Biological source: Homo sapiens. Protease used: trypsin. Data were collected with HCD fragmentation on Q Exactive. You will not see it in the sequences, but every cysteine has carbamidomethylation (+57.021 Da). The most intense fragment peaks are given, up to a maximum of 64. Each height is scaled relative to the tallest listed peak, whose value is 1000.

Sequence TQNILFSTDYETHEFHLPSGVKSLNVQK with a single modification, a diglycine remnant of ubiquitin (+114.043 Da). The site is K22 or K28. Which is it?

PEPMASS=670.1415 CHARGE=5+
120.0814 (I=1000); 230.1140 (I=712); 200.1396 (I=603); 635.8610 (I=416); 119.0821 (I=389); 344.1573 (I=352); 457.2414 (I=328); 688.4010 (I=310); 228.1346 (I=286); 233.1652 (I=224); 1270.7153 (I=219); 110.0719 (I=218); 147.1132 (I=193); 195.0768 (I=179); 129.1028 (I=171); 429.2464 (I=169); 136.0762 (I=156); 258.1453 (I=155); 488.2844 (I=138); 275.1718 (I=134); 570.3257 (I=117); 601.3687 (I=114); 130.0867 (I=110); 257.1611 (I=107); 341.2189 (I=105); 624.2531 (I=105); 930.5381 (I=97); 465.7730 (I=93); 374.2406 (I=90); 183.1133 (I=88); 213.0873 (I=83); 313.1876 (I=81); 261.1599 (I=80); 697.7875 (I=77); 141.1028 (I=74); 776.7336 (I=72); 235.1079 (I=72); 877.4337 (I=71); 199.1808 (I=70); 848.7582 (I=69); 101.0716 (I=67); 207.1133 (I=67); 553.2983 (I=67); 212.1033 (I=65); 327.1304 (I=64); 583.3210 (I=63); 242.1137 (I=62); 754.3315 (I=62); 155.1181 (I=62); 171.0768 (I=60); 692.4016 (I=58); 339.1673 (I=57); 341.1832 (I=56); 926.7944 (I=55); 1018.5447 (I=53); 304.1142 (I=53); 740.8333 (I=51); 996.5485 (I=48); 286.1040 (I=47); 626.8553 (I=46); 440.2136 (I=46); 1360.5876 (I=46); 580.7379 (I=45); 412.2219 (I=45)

With the modification at K22, the peptide reads TQNILFSTDYETHEFHLPSGVK[+114.0429]SLNVQK. Judged by y1 at 147.1132, y2 at 275.1718 and y6 at 688.4010, the fit is to K22 and not to K28.

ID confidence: 0.99
Peak identities:
147.1132,y1 +K
275.1718,y2 +Q
374.2406,y3 +V
488.2844,y4 +N
601.3687,y5 +L
688.4010,y6 +S
930.5381,y7 +K[+114.0429]
465.7730,y7^2+
1270.7153,y11
635.8610,y11^2+
692.4016,y12^2+ +L
877.4337,y22^3+
230.1140,b2 +TQ
344.1573,b3 +N
457.2414,b4 +I
570.3257,b5 +L
129.1028,y1-18
130.0867,y1-17
257.1611,y2-18
258.1453,y2-17
626.8553,y11-18^2+
212.1033,b2-18
213.0873,b2-17
327.1304,b3-17
440.2136,b4-17
553.2983,b5-17
429.2464,a4
200.1396,int. NI-28
207.1133,int. FS-28
228.1346,int. NI
233.1652,int. LF-28
235.1079,int. FS
242.1137,int. PSG
261.1599,int. LF
286.1040,int. STD-18
304.1142,int. STD
341.1832,int. PSGV
341.2189,int. NIL
583.3210,int. PSGVK[+114.0429]
101.0716,imm. Q
110.0719,imm. H
120.0814,imm. F
136.0762,imm. Y